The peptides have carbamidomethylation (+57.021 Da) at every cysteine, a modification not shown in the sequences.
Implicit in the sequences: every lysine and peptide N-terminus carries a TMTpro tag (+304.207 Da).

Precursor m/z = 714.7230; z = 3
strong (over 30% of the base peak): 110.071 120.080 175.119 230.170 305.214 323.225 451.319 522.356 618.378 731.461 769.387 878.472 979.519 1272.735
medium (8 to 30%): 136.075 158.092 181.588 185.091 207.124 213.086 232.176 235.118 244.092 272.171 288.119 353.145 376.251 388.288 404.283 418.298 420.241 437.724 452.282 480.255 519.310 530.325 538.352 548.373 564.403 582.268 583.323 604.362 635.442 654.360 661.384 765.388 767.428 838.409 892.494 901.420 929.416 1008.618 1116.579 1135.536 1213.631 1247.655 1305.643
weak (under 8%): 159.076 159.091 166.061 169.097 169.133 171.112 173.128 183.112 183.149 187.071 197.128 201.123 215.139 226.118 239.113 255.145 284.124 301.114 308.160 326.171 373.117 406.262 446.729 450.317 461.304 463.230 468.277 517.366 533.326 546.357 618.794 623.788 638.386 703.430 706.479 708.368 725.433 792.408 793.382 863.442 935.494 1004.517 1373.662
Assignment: APGM(+15.99)NTIDQGMAALK
Posterior probability: 90%
Alternatives: n/a
Theoretical neutral mass: 2141.1470 Da | Precursor mass error: +0.1 ppm | Matched intensity: 15% | Bonds covered: 7 of 14 | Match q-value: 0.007 | Protein: YTH domain-containing family protein 2 (Ythdf2, Q91YT7) | Species: Mus musculus | Neutral mass: 2141.147 Da
Ion assignments: 451.319 y1; 564.403 y2; 635.442 y3; 706.479 y4; 376.251 b1; 530.325 b3; 1305.643 b10; 305.214 intact tag
Apparently also in the isolation window: FMADCPHTIGVEFGTR (3+), giving 175.119 y1; 480.255 y4; 583.323 b2; 654.360 b3; 708.368 y6; 765.388 y7; 769.387 b4; 878.472 y8; 929.416 b5; 979.519 y9; 1116.579 y10; 1213.631 y11; 1373.662 y12

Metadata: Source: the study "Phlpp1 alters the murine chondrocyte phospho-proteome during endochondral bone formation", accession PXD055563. This sample is of Mus musculus origin. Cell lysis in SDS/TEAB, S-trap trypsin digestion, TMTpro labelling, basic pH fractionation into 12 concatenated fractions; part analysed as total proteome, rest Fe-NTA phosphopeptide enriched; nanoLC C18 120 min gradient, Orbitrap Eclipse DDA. Conditions of this sample: material: chondrocytes; extract: total protein (unenriched); fraction: 06. Enzyme: trypsin.